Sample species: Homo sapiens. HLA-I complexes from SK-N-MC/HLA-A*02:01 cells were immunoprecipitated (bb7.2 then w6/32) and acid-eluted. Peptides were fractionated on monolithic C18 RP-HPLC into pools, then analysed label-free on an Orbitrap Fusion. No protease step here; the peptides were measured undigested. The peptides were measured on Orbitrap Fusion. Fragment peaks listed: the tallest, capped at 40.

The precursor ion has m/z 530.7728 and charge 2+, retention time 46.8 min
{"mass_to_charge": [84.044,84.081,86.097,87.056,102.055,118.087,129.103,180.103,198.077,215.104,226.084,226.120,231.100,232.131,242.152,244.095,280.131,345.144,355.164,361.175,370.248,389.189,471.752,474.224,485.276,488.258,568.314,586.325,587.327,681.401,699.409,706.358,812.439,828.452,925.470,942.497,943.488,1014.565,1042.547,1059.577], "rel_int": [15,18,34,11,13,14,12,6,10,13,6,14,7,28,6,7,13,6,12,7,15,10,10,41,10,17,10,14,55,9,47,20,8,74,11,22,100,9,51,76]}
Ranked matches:
- LM(ox)QVVPQET [confident]
Elemental formula: C45H77N11O16S
Theoretical neutral mass: 1059.5270 Da
Precursor error: +3.8 ppm
Explained intensity: 24%
Protein match: Large neutral amino acids transporter small subunit 1 (SLC7A5, Q01650)
Protein's organism: Homo sapiens
Neutral mass: 1059.531 Da
Interpreted peaks:
- 587.327: b5
- 474.224: y4
- 86.097: immonium L/I
- 488.258: b4
- 84.044: immonium E-H2O
- 102.055: y1-H2O
- 355.164: internal PQE
- 389.189: b3
- 812.439: b7
- 231.100: y2-H2O